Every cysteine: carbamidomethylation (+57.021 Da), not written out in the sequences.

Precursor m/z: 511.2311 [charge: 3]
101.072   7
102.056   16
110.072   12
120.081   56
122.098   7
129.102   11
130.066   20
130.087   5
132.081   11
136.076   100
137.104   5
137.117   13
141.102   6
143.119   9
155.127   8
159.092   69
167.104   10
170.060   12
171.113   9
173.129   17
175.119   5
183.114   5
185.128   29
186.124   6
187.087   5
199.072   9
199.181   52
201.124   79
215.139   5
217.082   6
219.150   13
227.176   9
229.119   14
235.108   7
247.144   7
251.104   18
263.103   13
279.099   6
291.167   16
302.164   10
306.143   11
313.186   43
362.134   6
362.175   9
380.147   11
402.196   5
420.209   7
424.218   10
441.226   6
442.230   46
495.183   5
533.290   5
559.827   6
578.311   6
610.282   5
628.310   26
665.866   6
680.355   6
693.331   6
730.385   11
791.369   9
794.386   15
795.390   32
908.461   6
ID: VFDYSEYWEGAR[Label:13C(6)15N(4)]
Estimated confidence: firm, 99%
Modified residues: a heavy SILAC label on R12 | Molecular formula: C65[13C]6H92N12[15N]4O22 | Calculated mass: 1530.6655 Da | Error: +3.9 ppm | Intensity explained: 51% | Bond coverage: 7 of 11 | Order not shown by the fragments: V1-F2, Y4-E6, G10-A11
Identified fragments: immonium Y at 136.076, immonium W at 159.092, immonium F at 120.081, y4 at 442.230, y3 at 313.186, y1 at 185.128, y5 at 628.310, YS internal at 251.104, immonium E at 102.056, a2 at 219.150, FD internal at 263.103, YSE internal at 380.147, y5-NH3++ at 306.143, y4-H2O at 424.218, b3 at 362.175, SE-H2O internal at 199.072, y6 at 791.369, b2 at 247.144, FD-CO internal at 235.108, SE internal at 217.082, YSE-H2O internal at 362.134, DY internal at 279.099

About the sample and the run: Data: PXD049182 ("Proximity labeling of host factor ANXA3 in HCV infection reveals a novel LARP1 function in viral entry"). Conditions of this sample: organism: Homo sapiens; hepatitis C virus; strain: Huh7.5; material: cell lysate streptavidin pull-down; extract: biotinylated proteins, streptavidin enrichment, in-gel trypsin digest. Proteolysis was carried out with trypsin. For these measurements the instrument was Q Exactive and fragmentation was done by HCD.